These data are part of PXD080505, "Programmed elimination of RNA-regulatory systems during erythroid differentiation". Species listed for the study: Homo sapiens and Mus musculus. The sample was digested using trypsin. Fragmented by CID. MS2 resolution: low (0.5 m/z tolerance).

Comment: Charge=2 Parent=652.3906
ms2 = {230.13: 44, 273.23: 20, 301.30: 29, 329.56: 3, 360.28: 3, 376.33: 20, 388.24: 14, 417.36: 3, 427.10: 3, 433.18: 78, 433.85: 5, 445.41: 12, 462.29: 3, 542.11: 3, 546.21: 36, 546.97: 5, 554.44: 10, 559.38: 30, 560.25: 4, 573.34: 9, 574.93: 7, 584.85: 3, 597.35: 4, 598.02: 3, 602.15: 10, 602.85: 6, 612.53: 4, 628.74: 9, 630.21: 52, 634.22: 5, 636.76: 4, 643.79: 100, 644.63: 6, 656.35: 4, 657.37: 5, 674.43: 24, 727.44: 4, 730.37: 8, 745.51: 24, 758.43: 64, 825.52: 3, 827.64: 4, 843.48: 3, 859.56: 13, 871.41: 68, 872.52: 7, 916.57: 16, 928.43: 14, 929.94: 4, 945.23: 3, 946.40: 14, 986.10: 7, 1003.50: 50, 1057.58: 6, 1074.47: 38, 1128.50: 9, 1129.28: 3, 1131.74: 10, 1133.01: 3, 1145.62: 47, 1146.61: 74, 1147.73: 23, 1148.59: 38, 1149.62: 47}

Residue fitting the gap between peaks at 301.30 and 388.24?
The gap amounts to 86.94; the matching residue is serine (S) at residue mass 87.03.

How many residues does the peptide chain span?
Residues: 9.

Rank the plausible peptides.
(+229.16)-ASGNAQIGK(+229.16), probability 99%

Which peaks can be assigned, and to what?
273.23 (a1); 301.30 (b1); 360.28 (a2); 376.33 (y1); 388.24 (b2); 417.36 (a3); 433.18 (y2); 445.41 (b3); 546.21 (y3); 559.38 (b4); 560.25 (b4 isotope); 612.53 (b5-18); 630.21 (b5); 643.79 (precursor-18^2+); 657.37 (y4-17); 674.43 (y4); 727.44 (y5-18); 730.37 (a6); 745.51 (y5); 758.43 (b6); 843.48 (a7); 859.56 (y6); 871.41 (b7); 872.52 (b7 isotope); 916.57 (y7); 928.43 (b8); 1003.50 (y8)

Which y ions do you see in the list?
y1, y2, y3, y4, y5, y6, y7 and y8.

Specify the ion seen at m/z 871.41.
m/z 871.41 is identified as b7, representing the first 7 residues (ASGNAQI), charge 1+.

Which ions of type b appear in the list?
b1, b2, b3, b4, b5, b6, b7 and b8.

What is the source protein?
Peroxiredoxin-2 (Prdx2, Q61171, Mus musculus), residues 2 to 10.